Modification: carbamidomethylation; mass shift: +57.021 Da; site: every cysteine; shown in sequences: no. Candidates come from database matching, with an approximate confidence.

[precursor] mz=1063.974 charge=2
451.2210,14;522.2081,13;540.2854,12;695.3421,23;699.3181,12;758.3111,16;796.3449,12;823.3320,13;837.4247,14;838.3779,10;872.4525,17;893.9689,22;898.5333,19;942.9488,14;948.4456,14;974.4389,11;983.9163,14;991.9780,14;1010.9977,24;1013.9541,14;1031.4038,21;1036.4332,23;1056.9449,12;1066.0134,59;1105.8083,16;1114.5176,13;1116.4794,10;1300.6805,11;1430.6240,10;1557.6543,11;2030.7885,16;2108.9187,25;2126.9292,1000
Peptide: TPEELEDVSDLEDDHEVR [60%]
Precursor neutral mass: 2125.933 Da
Peak assignments:
540.2854: y4
699.3181: b6
796.3449: b7-H2O
1557.6543: y13
2126.9292: precursor

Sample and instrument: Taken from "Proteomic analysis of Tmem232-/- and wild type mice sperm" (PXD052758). The sample derives from Mus musculus. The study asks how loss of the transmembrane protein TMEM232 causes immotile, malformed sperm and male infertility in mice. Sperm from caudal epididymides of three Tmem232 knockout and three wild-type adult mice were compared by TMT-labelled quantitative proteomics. Recorded for this sample: material: sperm from caudal epididymis; time: 8 weeks old; multiplexed genotypes: Tmem232 knockout and wild type. The protease here was trypsin. What were the spectra measured on? timsTOF Pro. The software merged each recognised isotope cluster into one peak at charge 1.